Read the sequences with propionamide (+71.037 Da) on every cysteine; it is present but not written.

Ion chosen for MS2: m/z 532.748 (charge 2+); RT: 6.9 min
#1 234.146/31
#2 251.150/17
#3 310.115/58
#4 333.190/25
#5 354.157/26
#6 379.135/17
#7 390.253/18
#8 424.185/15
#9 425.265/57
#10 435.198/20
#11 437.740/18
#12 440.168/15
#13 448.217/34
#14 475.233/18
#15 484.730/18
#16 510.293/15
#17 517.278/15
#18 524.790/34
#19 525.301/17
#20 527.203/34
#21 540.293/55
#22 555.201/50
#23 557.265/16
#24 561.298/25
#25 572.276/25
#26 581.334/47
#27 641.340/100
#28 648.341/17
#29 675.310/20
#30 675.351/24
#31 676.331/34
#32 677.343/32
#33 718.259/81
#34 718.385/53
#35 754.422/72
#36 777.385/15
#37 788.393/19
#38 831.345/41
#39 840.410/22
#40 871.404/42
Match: DGCHAYLSK - 99%
Formula: C45H69N13O15S | Calculated mass: 1063.4757 Da | Intensity explained: 29% | Bonds covered: 6 of 8 | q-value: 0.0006 | Species: Homo sapiens | Precursor neutral mass: 1063.481 Da | Stretches of unproven order: G2-C3, S8-K9
Ion assignments:
234.15  y2
475.23  y8++
510.29  y4
527.20  a5
555.20  b5
581.33  y5
718.26  b6
718.39  y6
831.35  b7

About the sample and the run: The sample originates from Homo sapiens. Sample conditions: material: cerebral cortex; clinical group: Alzheimer disease; extract: sarkosyl-insoluble fraction. Digestion was done with trypsin. For these measurements the instrument was timsTOF Pro.